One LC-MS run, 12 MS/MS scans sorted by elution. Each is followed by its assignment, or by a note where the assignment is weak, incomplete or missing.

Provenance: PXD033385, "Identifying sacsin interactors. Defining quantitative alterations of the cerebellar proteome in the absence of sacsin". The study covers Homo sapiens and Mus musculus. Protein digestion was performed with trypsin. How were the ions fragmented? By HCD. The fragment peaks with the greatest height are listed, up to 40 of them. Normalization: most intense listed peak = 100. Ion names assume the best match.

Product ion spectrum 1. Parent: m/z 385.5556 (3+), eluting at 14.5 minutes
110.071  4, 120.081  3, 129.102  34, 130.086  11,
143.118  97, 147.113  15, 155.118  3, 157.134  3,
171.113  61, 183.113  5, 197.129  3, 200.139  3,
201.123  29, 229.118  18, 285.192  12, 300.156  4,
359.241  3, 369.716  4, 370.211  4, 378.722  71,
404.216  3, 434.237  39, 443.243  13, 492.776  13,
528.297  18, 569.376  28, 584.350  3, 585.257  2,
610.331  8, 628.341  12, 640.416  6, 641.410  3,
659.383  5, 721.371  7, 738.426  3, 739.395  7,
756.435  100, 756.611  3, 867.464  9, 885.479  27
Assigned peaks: 147.113 (y1+); 404.216 (y4+); 659.383 (y6+); 756.435 (y7+); 378.722 (y7++); 885.479 (y8+); 443.243 (y8++); 492.776 (y9++); 528.297 (y10++); 171.113 (b2+); 129.102 (y1-H2O+); 130.086 (y1-NH3+); 738.426 (y7-H2O+); 369.716 (y7-H2O++); 370.211 (y7-NH3++); 867.464 (y8-H2O+); 434.237 (y8-H2O++); 143.118 (a2+); 197.129 (int PV); 201.123 (int VE-CO); 229.118 (int VE); 300.156 (int AVE); 610.331 (int PVRAGE)
Suggested sequence: VAVEPVRAGEK
Assignment confidence: secure
Runners-up: -
Monoisotopic mass: 1153.6455 Da | Order not fixed by the main ion series: V6-R7, A8-E10

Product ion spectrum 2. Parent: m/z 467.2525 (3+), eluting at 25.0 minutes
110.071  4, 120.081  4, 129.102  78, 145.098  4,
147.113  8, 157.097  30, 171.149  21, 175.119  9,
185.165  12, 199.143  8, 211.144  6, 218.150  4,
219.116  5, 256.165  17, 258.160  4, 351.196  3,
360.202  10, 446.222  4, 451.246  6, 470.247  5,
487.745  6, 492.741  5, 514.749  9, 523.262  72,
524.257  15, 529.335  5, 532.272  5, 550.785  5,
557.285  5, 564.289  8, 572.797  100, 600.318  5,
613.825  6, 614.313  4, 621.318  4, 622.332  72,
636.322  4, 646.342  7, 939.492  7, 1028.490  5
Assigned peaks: 175.119 (y1+); 360.202 (y6++); 446.222 (y8++); 487.745 (y9++); 523.262 (y10++); 572.797 (y11++); 622.332 (y12++); 157.097 (b2+); 256.165 (b3+); 351.196 (y6-H2O++); 1028.490 (y10-NH3+); 514.749 (y10-NH3++); 564.289 (y11-NH3++); 129.102 (a2+); 171.149 (int VV-CO); 199.143 (int VV)
Suggested sequence: GVVVAT[Dehydrated]GDRTVMGR
Assignment confidence: favoured
Runners-up: GVVVATGDRT[Dehydrated]VMGR [outside chance]

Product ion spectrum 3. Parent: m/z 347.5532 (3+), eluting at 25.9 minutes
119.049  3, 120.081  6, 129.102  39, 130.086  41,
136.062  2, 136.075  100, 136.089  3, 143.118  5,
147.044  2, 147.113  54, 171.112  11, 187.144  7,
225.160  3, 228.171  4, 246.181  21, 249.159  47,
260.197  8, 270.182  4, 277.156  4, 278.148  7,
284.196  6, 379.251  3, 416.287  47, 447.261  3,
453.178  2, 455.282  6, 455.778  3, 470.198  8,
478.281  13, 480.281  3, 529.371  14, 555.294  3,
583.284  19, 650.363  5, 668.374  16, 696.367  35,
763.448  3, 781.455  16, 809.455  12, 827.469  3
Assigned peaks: 147.113 (y1+); 260.197 (y2+); 187.144 (y3++); 379.251 (y6++); 555.294 (b5+); 278.148 (b5++); 668.374 (b6+); 781.455 (b7+); 129.102 (y1-H2O+); 130.086 (y1-NH3+); 455.282 (y8-H2O++); 650.363 (b6-H2O+); 763.448 (b7-H2O+)
Suggested sequence: IT[Dehydrated]SDRLLIK
Assignment confidence: uncertain
Runners-up: ITS[Dehydrated]DRLLIK [outside chance]

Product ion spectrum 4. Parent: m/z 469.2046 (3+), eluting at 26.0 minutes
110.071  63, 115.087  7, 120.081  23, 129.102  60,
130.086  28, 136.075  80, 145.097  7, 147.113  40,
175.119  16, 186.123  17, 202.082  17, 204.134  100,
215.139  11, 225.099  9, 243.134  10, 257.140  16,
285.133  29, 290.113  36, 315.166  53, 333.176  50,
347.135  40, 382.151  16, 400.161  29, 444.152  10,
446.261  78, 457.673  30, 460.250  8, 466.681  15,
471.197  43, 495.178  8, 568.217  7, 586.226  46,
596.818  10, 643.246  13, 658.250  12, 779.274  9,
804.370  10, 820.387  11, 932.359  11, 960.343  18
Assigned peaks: 147.113 (y1+); 204.134 (y2+); 333.176 (y3+); 446.261 (y4+); 820.387 (y8+); 285.133 (b2+); 400.161 (b3+); 471.197 (b4+); 586.226 (b5+); 643.246 (b6+); 960.343 (b9+); 129.102 (y1-H2O+); 130.086 (y1-NH3+); 186.123 (y2-H2O+); 315.166 (y3-H2O+); 382.151 (b3-H2O+); 568.217 (b5-H2O+); 779.274 (b8-H2O+); 257.140 (a2+); 215.139 (int IE-CO); 243.134 (int IE); 110.071 (H immonium); 120.081 (F immonium); 136.075 (Y immonium)
Suggested sequence: HFDADGN[Ammonia-loss]GYIEGK
Assignment confidence: favoured
Runners-up: -

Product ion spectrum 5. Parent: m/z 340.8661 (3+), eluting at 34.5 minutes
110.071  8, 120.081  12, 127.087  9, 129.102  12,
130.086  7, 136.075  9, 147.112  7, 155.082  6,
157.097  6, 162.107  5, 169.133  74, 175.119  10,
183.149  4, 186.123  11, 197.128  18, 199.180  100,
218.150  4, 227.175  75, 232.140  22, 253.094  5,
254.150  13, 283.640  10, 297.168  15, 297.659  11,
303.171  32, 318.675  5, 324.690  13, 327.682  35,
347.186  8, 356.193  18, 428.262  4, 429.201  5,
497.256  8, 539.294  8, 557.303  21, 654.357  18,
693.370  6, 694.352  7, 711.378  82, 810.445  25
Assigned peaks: 175.119 (y1+); 232.140 (y2+); 428.262 (y4+); 557.303 (y5+); 654.357 (y6+); 327.682 (y6++); 711.378 (y7+); 356.193 (y7++); 810.445 (y8+); 303.171 (y9+++); 539.294 (y5-H2O+); 318.675 (y6-H2O++); 693.370 (y7-H2O+); 694.352 (y7-NH3+); 347.186 (y7-H2O++); 183.149 (a2+); 254.150 (int PVG)
Suggested sequence: IPVGPET[Dehydrated]LGR
Assignment confidence: favoured
Runners-up: IPVGPE[Dehydrated]TLGR [outside chance]

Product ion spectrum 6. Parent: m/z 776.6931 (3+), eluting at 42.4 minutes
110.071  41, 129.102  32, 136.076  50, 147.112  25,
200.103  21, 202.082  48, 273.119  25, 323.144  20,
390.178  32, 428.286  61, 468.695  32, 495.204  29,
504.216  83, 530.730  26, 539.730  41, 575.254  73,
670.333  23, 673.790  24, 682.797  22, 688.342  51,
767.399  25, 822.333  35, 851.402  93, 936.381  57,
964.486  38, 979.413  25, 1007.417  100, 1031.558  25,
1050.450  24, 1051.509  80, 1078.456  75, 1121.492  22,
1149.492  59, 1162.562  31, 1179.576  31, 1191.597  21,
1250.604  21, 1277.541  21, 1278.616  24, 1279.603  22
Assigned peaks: 390.178 (y3+); 504.216 (y4+); 575.254 (y5+); 688.342 (y6+); 851.402 (y7+); 964.486 (y8+); 1051.509 (y9+); 1179.576 (y10+); 1250.604 (y11+); 822.333 (b8+); 936.381 (b10+); 468.695 (b10++); 1007.417 (b11+); 1078.456 (b12+); 539.730 (b12++); 1149.492 (b13+); 1277.541 (b14+); 682.797 (b15++); 1162.562 (y10-NH3+); 495.204 (b11-H2O++); 530.730 (b12-H2O++); 673.790 (b15-H2O++); 979.413 (a11+); 1050.450 (a12+); 1121.492 (a13+); 200.103 (int AQ); 202.082 (int GSG); 323.144 (int ANH); 110.071 (H immonium); 136.076 (Y immonium)
Suggested sequence: GRYEGSGDGGAAAQSLYIANHAY
Assignment confidence: secure
Runners-up: -
Monoisotopic mass: 2327.0567 Da | Order not fixed by the main ion series: G1-D8, H21-Y23

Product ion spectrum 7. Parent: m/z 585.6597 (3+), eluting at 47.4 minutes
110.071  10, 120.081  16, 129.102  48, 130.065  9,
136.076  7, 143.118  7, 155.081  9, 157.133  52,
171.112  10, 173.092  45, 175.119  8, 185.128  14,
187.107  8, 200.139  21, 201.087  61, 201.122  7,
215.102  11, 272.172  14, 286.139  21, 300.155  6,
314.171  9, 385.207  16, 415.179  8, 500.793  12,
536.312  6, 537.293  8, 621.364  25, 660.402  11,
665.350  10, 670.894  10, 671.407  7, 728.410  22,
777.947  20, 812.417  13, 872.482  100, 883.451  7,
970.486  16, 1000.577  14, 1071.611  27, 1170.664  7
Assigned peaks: 175.119 (y1+); 660.402 (y6+); 872.482 (y8+); 1000.577 (y9+); 500.793 (y9++); 1071.611 (y10+); 536.312 (y10++); 621.364 (y12++); 670.894 (y13++); 728.410 (y14++); 777.947 (y15++); 201.087 (b2+); 300.155 (b3+); 415.179 (b4+); 173.092 (a2+); 143.118 (int VA-CO); 157.133 (int AL-CO); 171.112 (int VA); 185.128 (int AL); 187.107 (int VD-CO); 200.139 (int AK); 215.102 (int VD); 286.139 (int DVA); 314.171 (int VDV); 385.207 (int VDVA)
Suggested sequence: AEVDVAVAKPDLTSALR
Assignment confidence: secure
Runners-up: -
Monoisotopic mass: 1753.9574 Da | Order not fixed by the main ion series: A1-E2, A6-V7, P10-D11, L12-L16

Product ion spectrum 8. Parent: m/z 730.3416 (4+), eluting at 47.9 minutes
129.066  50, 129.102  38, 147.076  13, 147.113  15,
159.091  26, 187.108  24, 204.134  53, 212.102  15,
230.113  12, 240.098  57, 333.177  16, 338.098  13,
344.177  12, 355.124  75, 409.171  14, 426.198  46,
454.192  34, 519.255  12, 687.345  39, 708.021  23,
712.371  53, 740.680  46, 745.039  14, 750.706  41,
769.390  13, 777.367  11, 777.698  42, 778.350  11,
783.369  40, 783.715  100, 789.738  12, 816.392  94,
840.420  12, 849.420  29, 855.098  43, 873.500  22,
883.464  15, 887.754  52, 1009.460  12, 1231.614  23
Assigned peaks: 147.113 (y1+); 204.134 (y2+); 333.177 (y3+); 519.255 (y4+); 687.345 (y6+); 344.177 (y6++); 883.464 (y8+); 712.371 (y13++); 740.680 (y19+++); 783.369 (y20+++); 816.392 (y21+++); 849.420 (y22+++); 887.754 (y23+++); 129.102 (y1-H2O+); 187.108 (y2-NH3+); 769.390 (y7-NH3+); 240.098 (b2-H2O+); 355.124 (b3-H2O+); 454.192 (b4-H2O+); 230.113 (a2+); 159.091 (W immonium)
Suggested sequence: EQDVVQGWRETS[Phospho]PTRGEPVPAWEGK
Assignment confidence: probable
Runners-up: EQDVVQGWRET[Phospho]SPTRGEPVPAWEGK [outside chance]
Monoisotopic mass: 2917.3396 Da | Order not fixed by the main ion series: E1-Q2, G7-S12, P13-E17, P18-V19, P20-A21

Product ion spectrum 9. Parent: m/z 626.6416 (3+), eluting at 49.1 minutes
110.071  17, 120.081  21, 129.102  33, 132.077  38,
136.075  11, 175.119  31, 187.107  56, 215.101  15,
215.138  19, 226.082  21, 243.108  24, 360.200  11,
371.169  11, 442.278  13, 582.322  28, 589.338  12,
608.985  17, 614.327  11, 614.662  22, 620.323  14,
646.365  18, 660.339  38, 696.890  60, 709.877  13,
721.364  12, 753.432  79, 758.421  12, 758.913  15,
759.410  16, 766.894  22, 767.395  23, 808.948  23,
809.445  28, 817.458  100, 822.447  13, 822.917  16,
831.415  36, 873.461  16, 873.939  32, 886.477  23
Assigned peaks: 175.119 (y1+); 360.200 (y3+); 660.339 (y11++); 709.877 (y12++); 766.894 (y13++); 831.415 (y14++); 215.101 (b2+); 187.107 (a2+); 120.081 (F immonium); 767.395 (y13++ isotope)
Suggested sequence: DVENVFTIRTPEDANR at M+2
Assignment confidence: probable
Runners-up: -
Monoisotopic mass: 1874.9123 Da | Order not fixed by the main ion series: D1-V2, F6-D13, A14-N15

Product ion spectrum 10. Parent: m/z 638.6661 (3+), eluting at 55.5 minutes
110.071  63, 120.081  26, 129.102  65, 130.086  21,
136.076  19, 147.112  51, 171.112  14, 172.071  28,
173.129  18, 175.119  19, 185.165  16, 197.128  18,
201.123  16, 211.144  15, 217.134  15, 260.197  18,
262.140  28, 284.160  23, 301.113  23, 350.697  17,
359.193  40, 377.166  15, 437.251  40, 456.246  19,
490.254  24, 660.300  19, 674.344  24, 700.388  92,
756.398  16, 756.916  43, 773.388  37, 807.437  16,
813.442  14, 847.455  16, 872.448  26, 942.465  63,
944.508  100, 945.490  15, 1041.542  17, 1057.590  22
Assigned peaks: 147.112 (y1+); 262.140 (y2+); 377.166 (y3+); 490.254 (y4+); 700.388 (y6+); 350.697 (y6++); 847.455 (y7+); 944.508 (y8+); 1057.590 (y9+); 756.916 (y13++); 807.437 (y14++); 172.071 (b2+); 301.113 (b3+); 129.102 (y1-H2O+); 130.086 (y1-NH3+); 211.144 (int LP); 359.193 (int TEK); 456.246 (int PTEK); 120.081 (F immonium)
Suggested sequence: NGETPTEKLPFPIIDDK
Assignment confidence: secure
Runners-up: -
Monoisotopic mass: 1912.9782 Da | Order not fixed by the main ion series: N1-G2, P5-K8, P12-I13

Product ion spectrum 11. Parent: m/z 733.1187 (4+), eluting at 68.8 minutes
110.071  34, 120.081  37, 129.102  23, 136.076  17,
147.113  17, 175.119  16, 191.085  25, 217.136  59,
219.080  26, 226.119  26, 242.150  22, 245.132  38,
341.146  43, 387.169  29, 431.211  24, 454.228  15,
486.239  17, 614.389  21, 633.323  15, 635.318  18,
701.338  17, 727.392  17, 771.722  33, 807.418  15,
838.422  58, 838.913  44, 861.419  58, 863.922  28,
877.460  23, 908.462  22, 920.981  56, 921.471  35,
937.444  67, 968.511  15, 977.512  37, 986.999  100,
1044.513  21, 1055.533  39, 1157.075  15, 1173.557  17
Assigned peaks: 175.119 (y1+); 635.318 (y5+); 807.418 (y7+); 908.462 (y8+); 1055.533 (y9+); 838.422 (y14++); 986.999 (y17++); 1044.513 (y18++); 1157.075 (y20++); 771.722 (y20+++); 219.080 (b2+); 387.169 (b4-H2O+); 486.239 (b5-H2O+); 191.085 (a2+); 226.119 (int PQ); 341.146 (int PQD); 454.228 (int LPQD); 110.071 (H immonium); 120.081 (F immonium)
Suggested sequence: SMVSVLPQDPSLPC[Carbamidomethyl]IHLFTATPHPER
Assignment confidence: probable
Runners-up: -
Monoisotopic mass: 2928.4626 Da | Order not fixed by the main ion series: S1-M2, V3-L6, P7-Q8, P10-L12, P13-L17, A20-T21, P22-E25

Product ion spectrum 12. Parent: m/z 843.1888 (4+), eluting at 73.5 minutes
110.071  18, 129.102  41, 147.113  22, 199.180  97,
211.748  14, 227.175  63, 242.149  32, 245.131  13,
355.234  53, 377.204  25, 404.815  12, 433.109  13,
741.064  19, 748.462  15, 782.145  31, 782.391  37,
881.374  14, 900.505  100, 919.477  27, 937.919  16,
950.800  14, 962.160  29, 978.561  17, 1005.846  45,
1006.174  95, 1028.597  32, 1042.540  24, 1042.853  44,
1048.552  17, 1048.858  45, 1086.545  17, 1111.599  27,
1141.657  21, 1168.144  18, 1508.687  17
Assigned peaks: 147.113 (y1+); 377.204 (y3+); 900.505 (y8+); 1028.597 (y9+); 748.462 (y13++); 741.064 (y19+++); 962.160 (y24+++); 1005.846 (y25+++); 227.175 (b2+); 355.234 (b3+); 937.919 (b15++); 129.102 (y1-H2O+); 199.180 (a2+); 242.149 (int LQ); 110.071 (H immonium); 1006.174 (y25+++ isotope)
Suggested sequence: ILQMEEEYIHQLCEDIIQLKPDVVITEK
Assignment confidence: probable
Runners-up: -
Monoisotopic mass: 3368.7248 Da | Order not fixed by the main ion series: E5-I9, H10-D15, I16-L19, P21-I25, T26-E27